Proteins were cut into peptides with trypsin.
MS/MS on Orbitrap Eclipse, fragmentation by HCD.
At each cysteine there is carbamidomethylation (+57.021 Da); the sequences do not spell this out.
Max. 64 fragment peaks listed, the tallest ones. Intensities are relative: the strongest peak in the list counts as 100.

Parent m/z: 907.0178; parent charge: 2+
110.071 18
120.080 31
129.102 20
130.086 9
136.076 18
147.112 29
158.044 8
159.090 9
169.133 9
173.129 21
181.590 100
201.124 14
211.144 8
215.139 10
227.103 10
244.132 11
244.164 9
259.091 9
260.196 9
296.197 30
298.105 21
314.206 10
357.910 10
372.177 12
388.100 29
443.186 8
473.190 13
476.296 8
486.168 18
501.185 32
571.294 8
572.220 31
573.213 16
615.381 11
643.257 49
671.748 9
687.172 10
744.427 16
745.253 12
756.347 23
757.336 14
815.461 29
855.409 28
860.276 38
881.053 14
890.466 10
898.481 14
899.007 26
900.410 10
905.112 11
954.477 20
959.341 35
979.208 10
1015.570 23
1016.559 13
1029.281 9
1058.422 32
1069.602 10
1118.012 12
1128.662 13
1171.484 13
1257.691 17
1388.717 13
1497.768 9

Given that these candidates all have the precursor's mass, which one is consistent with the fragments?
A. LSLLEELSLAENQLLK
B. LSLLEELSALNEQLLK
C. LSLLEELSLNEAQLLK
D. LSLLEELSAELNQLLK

A, sequence LSLLEELSLAENQLLK. Series b and y, matched ions: 11 for A, 9 for B, 8 for C and 8 for D.

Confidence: almost certain
Peak annotations: {"y1 +K": 147.112, "y2 +L": 260.196, "y5 +NQL": 615.381, "y6 +E": 744.427, "y7 +A": 815.461, "y9 +SL": 1015.570, "y10 +L": 1128.662, "y11 +E": 1257.691, "b2 +LS": 201.124, "b3 +L": 314.206, "b10": 1069.602, "y1-H2O": 129.102, "y1-NH3": 130.086, "b3-H2O": 296.197, "a2": 173.129, "internal LEE": 372.177, "internal AENQ": 443.186}